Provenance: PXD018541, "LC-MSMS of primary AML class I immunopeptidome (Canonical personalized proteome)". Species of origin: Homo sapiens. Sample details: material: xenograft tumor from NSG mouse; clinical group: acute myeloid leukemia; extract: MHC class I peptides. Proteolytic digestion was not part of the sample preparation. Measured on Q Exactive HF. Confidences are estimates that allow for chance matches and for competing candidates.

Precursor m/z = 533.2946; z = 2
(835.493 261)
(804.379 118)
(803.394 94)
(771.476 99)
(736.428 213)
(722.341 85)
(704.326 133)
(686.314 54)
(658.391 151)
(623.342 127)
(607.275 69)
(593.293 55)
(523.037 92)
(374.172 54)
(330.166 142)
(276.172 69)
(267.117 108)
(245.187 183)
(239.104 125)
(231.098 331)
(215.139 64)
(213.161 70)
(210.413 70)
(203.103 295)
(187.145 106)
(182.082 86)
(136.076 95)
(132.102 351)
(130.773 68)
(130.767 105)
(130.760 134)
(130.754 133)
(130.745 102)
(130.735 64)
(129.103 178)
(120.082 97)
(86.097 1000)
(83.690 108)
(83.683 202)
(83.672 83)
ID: TLYNTEVLL
Chance of being right: 90%
PTMs: none
Calculated monoisotopic mass: 1064.5754 Da
Intensity explained: 41%
Cleavages seen: 5 of 8
Stretches of unproven order: T1-L2, Y3-T5
Interpreted peaks: 132.102 -> y1 | 245.187 -> y2 | 215.139 -> b2 | 593.293 -> b5 | 722.341 -> b6 | 704.326 -> b6-H2O | 803.394 -> b7-H2O | 804.379 -> b7-NH3 | 187.145 -> a2 | 330.166 -> int TEV | 86.097 -> immonium L/I | 136.076 -> immonium Y